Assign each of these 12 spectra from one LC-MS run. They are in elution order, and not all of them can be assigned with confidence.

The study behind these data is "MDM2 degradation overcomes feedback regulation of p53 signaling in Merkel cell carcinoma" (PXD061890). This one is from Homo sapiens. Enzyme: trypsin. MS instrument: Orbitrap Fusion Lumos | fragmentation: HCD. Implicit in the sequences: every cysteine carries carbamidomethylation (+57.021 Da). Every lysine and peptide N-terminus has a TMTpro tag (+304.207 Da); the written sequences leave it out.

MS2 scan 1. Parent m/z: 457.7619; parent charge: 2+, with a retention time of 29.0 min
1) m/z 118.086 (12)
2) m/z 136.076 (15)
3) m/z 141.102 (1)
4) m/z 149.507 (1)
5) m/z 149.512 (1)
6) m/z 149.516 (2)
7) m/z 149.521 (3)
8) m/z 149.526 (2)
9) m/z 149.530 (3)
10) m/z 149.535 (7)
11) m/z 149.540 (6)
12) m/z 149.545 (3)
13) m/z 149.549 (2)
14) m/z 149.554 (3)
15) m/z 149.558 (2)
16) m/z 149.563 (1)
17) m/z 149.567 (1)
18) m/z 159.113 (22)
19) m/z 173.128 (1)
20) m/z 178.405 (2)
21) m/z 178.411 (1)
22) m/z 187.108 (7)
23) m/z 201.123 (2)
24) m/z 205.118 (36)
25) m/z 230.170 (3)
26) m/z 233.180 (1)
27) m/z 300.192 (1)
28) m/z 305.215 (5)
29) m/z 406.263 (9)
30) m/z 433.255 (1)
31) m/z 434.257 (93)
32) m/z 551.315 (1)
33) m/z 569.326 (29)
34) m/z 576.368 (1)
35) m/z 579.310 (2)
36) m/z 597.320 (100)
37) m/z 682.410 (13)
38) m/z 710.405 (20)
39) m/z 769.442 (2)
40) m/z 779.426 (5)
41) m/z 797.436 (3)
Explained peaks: no assignments
Likeliest peptide: none found

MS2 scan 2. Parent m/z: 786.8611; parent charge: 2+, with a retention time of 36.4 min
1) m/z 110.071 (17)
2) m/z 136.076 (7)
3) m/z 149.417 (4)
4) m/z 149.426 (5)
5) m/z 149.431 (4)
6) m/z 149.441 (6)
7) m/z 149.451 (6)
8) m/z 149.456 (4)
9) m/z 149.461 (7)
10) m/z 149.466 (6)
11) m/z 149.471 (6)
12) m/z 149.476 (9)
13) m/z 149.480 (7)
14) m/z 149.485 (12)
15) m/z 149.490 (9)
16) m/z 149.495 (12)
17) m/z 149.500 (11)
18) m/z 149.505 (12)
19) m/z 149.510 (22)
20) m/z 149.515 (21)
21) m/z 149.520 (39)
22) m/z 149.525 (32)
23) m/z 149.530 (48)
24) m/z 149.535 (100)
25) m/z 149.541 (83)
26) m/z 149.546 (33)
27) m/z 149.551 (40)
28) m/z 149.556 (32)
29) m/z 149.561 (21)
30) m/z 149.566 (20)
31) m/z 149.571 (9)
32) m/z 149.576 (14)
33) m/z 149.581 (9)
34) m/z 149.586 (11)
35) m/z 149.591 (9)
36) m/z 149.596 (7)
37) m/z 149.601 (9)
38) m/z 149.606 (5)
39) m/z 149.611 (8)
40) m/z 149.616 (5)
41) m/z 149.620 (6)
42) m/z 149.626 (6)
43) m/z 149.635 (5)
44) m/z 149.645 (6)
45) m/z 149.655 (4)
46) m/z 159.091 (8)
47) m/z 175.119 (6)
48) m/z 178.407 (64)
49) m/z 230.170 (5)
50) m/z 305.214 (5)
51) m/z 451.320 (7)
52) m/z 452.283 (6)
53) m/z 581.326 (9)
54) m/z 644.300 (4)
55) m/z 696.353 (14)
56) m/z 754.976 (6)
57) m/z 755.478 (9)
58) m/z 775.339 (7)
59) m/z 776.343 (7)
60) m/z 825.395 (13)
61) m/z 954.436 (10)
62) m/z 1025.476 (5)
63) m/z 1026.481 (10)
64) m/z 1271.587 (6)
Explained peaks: no assignments
Likeliest peptide: none found

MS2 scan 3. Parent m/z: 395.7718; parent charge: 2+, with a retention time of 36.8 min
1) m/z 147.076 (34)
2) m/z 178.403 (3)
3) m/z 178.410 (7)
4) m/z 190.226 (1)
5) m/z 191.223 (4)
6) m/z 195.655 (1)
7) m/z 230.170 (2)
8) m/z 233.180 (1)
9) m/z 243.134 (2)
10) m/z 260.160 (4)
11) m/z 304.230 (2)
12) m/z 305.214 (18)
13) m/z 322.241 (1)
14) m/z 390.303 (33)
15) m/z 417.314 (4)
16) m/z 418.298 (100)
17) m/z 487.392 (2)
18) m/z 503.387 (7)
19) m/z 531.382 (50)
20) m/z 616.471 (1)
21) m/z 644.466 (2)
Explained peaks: no assignments
Likeliest peptide: no reliable match

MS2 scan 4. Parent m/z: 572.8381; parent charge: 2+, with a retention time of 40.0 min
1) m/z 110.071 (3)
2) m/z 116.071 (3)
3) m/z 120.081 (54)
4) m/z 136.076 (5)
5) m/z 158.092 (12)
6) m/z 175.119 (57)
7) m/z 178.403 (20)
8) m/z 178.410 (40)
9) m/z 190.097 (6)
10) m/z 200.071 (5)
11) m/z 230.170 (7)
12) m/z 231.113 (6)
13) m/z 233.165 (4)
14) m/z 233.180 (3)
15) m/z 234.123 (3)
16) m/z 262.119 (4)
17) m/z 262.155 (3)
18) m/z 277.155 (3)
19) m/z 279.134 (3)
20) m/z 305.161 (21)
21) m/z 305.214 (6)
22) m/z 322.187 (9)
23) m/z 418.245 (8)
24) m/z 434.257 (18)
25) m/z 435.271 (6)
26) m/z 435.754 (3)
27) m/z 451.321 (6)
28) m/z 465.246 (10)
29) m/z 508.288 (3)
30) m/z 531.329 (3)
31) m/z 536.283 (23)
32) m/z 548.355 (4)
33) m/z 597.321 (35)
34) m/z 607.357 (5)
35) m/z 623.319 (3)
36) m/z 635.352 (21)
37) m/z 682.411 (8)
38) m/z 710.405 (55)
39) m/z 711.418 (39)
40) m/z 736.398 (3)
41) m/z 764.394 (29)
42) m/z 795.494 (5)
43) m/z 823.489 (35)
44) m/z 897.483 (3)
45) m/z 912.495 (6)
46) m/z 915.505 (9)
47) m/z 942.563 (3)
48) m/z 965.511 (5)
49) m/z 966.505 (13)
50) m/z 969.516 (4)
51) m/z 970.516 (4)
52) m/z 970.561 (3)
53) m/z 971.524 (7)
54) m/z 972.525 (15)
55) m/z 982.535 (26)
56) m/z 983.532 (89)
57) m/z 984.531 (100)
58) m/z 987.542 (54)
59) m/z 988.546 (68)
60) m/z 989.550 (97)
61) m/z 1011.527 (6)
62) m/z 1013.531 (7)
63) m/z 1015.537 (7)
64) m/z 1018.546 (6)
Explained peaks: no assignments
Likeliest peptide: not identified

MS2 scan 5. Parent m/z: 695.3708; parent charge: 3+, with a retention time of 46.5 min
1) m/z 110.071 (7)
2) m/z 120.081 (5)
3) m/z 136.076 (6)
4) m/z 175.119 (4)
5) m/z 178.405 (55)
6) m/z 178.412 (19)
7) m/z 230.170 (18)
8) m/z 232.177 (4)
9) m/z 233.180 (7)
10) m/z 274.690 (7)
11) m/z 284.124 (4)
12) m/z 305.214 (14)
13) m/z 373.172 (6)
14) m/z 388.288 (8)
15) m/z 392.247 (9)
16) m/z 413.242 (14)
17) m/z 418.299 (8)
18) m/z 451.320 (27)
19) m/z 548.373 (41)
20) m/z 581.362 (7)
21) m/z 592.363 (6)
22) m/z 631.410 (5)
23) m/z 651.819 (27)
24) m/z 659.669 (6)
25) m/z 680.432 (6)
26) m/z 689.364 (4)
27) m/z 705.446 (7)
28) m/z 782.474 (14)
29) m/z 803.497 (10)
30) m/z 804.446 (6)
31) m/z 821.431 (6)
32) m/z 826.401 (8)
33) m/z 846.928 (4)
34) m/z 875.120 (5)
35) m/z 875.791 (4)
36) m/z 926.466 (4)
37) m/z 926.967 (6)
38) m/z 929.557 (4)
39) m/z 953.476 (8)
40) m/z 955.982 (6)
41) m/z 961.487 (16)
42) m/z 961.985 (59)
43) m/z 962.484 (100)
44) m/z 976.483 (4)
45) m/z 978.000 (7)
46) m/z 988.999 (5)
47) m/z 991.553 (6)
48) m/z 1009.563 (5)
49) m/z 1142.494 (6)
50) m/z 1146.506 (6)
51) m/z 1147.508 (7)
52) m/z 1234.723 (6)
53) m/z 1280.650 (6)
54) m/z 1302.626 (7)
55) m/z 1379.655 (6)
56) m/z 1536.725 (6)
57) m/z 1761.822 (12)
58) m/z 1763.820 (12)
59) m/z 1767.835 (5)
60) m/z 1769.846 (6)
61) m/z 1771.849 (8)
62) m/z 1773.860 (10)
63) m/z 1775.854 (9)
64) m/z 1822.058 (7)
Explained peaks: no assignments
Likeliest peptide: not identified

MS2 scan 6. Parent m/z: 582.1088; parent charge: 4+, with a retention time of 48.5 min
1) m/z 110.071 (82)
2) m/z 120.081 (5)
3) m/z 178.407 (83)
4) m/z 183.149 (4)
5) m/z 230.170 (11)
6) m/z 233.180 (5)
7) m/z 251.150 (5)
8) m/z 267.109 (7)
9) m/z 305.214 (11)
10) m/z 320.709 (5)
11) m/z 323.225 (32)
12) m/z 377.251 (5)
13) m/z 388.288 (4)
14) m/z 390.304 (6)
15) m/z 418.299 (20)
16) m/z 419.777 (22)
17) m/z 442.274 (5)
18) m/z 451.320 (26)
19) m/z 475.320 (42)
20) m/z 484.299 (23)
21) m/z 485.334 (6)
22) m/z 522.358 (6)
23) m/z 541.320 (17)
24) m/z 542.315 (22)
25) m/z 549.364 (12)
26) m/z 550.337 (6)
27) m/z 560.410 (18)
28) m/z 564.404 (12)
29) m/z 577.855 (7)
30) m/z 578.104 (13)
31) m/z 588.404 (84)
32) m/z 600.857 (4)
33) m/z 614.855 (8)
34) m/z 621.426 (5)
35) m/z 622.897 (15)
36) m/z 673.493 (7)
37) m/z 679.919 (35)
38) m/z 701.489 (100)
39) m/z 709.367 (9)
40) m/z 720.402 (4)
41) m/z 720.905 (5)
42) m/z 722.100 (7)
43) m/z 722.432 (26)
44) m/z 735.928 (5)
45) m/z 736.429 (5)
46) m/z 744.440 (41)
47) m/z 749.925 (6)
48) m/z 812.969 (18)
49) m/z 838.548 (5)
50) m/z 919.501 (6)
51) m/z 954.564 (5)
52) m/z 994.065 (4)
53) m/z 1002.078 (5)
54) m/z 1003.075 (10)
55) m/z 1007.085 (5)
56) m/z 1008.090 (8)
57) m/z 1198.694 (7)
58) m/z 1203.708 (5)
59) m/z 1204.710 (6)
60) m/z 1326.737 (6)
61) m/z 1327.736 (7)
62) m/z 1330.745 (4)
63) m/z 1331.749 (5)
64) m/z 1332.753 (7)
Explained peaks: no assignments
Likeliest peptide: no reliable match

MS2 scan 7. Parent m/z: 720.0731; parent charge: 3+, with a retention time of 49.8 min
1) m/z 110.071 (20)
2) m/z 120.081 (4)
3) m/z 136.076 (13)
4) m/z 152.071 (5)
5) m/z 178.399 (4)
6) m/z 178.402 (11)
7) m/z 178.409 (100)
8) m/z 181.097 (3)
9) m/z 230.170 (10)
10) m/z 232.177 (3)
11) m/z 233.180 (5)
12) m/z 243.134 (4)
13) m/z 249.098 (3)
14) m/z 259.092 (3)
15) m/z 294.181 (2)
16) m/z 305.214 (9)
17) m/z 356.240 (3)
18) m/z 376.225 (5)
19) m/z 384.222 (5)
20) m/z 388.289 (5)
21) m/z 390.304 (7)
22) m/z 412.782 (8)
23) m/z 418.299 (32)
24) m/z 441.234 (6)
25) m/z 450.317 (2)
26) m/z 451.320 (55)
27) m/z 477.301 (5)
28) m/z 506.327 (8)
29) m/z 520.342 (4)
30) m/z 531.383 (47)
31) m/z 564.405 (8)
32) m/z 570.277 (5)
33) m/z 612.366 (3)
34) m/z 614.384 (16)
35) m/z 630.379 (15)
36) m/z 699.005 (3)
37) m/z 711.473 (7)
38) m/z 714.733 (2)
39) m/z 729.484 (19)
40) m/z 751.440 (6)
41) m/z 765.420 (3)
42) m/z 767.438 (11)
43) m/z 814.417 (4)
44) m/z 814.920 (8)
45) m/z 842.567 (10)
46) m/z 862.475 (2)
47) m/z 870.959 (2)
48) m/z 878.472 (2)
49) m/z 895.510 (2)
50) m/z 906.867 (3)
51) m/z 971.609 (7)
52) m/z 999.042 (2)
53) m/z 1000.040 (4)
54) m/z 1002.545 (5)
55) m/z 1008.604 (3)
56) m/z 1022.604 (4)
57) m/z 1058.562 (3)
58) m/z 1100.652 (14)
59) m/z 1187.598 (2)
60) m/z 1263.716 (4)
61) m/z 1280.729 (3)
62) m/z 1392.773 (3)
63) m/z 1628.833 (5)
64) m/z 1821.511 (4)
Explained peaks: no assignments
Likeliest peptide: no peptide assigned

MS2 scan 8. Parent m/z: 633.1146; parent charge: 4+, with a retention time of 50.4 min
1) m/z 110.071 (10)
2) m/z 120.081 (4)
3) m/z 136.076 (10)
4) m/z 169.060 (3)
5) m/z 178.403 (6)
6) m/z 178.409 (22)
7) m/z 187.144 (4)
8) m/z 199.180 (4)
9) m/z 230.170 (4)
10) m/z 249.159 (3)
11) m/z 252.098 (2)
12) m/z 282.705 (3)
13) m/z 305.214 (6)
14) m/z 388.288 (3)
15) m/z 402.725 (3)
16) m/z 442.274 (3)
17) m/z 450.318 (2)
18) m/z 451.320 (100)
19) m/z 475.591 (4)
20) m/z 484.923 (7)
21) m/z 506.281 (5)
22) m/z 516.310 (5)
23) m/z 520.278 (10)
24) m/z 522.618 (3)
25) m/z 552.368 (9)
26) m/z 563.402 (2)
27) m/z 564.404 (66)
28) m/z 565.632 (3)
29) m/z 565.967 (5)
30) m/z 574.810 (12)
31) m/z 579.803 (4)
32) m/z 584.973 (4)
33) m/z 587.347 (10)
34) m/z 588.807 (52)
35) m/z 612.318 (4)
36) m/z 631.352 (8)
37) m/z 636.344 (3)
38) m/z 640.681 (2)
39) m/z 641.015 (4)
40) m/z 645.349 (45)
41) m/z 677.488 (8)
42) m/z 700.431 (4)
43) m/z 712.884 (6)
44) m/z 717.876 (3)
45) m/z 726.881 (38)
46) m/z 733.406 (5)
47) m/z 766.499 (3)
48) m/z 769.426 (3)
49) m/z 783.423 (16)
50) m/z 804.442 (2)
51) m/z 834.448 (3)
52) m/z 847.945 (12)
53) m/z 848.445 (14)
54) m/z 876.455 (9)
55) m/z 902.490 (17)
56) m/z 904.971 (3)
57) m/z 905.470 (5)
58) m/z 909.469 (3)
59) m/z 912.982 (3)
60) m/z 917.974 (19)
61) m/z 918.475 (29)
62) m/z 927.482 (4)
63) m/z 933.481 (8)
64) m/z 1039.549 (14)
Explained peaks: no assignments
Likeliest peptide: unassigned

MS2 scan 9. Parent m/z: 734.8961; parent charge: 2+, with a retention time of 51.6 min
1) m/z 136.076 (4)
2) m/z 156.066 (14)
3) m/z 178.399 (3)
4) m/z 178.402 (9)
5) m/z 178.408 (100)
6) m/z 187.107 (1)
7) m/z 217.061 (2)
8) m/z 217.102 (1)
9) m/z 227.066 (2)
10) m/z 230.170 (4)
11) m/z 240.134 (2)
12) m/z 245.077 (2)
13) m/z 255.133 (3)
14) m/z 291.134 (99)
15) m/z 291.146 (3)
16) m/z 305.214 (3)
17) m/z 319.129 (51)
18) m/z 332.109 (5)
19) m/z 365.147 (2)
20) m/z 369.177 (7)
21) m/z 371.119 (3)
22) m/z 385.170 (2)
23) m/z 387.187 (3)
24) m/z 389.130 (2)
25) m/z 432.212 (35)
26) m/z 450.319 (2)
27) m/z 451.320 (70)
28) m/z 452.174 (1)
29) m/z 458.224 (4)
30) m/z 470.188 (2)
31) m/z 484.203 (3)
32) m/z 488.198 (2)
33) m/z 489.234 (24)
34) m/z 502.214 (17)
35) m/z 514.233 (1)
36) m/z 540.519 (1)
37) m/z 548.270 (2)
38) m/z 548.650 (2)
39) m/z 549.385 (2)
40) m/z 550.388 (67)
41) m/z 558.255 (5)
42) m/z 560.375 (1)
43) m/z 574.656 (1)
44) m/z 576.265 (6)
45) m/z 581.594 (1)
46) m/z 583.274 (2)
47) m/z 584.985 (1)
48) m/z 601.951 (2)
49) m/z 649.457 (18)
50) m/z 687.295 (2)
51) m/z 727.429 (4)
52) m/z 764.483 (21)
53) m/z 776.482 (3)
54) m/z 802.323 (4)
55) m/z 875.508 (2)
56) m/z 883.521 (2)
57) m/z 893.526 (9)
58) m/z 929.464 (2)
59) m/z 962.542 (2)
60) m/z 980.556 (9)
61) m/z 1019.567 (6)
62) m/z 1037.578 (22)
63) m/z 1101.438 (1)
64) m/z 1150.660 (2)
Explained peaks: no assignments
Likeliest peptide: no peptide assigned

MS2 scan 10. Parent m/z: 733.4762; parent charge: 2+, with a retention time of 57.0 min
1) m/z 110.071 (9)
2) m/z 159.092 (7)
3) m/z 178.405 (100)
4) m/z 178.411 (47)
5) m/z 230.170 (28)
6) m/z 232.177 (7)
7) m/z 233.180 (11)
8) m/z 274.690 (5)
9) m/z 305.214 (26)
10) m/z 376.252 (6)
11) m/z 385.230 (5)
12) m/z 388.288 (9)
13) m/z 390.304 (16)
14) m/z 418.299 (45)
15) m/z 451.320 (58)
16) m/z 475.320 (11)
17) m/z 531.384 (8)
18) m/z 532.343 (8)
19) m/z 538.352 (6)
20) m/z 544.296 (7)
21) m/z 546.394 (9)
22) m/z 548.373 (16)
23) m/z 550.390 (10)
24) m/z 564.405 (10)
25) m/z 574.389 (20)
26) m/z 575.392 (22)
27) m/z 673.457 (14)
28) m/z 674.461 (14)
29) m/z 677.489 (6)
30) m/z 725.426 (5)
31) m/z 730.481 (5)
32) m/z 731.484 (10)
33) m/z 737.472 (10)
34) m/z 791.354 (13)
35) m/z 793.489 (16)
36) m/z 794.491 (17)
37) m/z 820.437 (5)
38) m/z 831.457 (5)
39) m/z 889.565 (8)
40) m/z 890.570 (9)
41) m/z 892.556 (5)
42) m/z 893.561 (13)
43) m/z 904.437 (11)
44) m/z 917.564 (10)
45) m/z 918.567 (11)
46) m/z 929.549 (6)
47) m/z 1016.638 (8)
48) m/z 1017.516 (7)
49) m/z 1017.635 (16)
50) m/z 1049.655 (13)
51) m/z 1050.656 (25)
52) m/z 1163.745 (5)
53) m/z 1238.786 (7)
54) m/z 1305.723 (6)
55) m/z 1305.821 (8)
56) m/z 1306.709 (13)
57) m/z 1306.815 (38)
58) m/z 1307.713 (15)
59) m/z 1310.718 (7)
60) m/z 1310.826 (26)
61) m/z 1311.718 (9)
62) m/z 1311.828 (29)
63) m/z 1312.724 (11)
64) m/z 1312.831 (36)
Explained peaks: 159.09 is W immonium | 305.21 is whole tag | 390.30 is a1 | 418.30 is b1 | 451.32 is y1 | 475.32 is b2 | 546.39 is a3 | 550.39 is y2 | 574.39 is b3 | 673.46 is b4 | 730.48 is b5 | 793.49 is y4 | 892.56 is y5
Likeliest peptide: IGVVGWVK [0.90]
Organism: Homo sapiens

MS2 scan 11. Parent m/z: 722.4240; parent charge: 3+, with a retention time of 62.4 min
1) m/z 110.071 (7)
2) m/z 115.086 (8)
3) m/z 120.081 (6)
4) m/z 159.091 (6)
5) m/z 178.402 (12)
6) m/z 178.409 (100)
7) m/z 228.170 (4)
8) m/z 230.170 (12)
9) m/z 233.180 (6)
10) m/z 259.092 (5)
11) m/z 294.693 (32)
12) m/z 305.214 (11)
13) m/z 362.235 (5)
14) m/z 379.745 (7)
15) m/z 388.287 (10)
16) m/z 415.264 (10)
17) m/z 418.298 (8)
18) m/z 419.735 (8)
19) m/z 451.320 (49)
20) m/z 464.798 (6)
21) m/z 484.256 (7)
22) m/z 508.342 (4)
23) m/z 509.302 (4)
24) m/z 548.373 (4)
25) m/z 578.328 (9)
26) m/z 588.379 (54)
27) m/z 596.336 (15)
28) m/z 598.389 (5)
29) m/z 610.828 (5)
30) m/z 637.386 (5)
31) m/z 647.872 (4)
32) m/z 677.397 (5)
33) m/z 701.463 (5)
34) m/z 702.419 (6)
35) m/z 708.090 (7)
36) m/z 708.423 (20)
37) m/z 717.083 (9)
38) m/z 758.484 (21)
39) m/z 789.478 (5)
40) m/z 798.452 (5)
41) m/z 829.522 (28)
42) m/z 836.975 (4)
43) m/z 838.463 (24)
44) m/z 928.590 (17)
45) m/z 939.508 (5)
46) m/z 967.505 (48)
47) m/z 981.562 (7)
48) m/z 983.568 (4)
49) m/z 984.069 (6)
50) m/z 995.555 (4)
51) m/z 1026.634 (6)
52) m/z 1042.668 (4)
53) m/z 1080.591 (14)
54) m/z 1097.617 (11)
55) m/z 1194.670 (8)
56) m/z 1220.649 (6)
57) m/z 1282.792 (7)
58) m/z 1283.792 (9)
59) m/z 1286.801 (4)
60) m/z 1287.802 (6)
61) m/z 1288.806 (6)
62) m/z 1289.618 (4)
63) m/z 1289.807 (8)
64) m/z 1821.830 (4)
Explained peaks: no assignments
Likeliest peptide: none found

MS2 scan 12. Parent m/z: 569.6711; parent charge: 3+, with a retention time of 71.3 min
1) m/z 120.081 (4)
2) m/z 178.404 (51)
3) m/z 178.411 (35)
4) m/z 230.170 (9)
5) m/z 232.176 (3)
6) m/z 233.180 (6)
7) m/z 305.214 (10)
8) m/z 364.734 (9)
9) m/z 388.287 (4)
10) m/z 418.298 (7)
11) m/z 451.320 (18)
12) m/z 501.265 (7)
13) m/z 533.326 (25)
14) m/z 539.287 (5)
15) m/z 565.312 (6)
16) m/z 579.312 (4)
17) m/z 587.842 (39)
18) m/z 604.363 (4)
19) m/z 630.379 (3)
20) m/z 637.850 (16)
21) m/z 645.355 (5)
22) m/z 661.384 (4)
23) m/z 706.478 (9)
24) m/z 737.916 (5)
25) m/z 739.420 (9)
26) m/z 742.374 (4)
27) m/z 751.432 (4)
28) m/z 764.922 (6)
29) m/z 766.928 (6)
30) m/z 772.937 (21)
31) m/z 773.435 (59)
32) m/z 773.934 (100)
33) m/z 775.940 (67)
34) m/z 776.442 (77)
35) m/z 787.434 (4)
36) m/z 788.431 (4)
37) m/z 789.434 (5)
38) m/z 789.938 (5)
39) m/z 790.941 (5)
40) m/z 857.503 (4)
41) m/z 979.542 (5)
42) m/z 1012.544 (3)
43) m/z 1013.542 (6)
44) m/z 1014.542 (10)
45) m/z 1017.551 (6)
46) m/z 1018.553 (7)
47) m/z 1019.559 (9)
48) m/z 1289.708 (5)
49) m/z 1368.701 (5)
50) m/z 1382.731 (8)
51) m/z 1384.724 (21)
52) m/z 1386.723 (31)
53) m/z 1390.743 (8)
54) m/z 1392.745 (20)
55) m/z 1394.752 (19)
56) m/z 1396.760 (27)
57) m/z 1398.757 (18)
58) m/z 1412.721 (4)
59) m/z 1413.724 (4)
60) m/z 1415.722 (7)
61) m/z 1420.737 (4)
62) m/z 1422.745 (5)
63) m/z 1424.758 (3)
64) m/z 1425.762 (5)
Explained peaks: no assignments
Likeliest peptide: none found